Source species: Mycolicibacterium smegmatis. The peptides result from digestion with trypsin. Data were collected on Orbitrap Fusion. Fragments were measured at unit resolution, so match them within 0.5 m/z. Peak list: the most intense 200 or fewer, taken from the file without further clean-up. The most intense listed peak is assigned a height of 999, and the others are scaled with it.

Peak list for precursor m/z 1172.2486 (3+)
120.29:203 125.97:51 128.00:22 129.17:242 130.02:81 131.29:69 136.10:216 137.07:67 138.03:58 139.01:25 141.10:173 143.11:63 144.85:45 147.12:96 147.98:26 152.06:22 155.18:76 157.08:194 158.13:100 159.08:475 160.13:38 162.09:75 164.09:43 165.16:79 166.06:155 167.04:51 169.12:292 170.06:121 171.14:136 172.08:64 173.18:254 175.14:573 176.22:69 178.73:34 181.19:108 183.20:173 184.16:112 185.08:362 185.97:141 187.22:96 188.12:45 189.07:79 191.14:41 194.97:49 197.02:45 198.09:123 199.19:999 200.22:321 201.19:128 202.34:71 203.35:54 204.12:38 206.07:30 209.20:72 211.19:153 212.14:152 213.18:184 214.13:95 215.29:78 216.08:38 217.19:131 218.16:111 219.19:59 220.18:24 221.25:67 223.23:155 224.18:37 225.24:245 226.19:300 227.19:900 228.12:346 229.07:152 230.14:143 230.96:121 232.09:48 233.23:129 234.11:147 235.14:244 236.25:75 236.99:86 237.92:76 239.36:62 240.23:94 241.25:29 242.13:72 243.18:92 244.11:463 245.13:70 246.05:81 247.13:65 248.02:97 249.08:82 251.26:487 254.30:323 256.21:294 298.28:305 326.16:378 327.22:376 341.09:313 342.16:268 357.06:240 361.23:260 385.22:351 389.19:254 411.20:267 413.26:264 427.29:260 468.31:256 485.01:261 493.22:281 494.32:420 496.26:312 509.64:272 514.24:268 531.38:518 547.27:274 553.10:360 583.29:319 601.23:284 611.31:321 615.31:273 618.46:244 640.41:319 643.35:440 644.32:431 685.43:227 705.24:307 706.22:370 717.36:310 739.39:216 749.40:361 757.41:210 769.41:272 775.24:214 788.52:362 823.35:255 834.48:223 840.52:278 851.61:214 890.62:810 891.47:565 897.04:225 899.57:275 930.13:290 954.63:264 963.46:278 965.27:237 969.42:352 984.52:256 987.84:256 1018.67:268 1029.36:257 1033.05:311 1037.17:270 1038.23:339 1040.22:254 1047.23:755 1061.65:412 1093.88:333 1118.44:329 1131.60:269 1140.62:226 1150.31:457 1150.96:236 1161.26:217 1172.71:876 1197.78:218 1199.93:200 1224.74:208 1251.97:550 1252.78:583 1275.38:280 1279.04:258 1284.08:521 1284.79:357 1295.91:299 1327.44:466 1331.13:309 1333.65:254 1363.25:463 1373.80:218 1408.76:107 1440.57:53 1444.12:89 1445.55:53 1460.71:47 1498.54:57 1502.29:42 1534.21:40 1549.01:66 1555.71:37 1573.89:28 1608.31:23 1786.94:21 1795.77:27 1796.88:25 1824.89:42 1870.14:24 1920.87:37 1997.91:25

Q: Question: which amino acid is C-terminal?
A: R, that is, arginine.

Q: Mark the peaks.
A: y1 = 175.14; y3++ = 185.08; y5 = 583.29; y6 = 640.41; y7 = 769.41; y8 = 840.52; y10 = 1131.60; y12 = 1333.65; y16 = 1824.89; y18++ = 1037.17; y19++ = 1093.88; y20++ = 1150.31; y21++ = 1199.93; y23++ = 1284.08; y24++ = 1327.44; y26++ = 1444.12; y26+++ = 963.46; b2 = 227.19; b3 = 298.28; b4 = 385.22; b5 = 514.24; b25++ = 1373.80; b29++ = 1573.89; b2-H2O = 209.20; b5-H2O = 496.26; a2 = 199.19; y1-H2O or y2++ = 157.08; immonium F = 120.29; immonium Y = 136.10; immonium W = 159.08

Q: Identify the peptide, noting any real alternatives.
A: LIASENYASPAVLLTM[Oxidation]GTWFSDKYAEGTIGHR (99%)

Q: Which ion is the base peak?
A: It is a2 at m/z 199.19: the first 2 residues (LI), charge 1+, minus CO.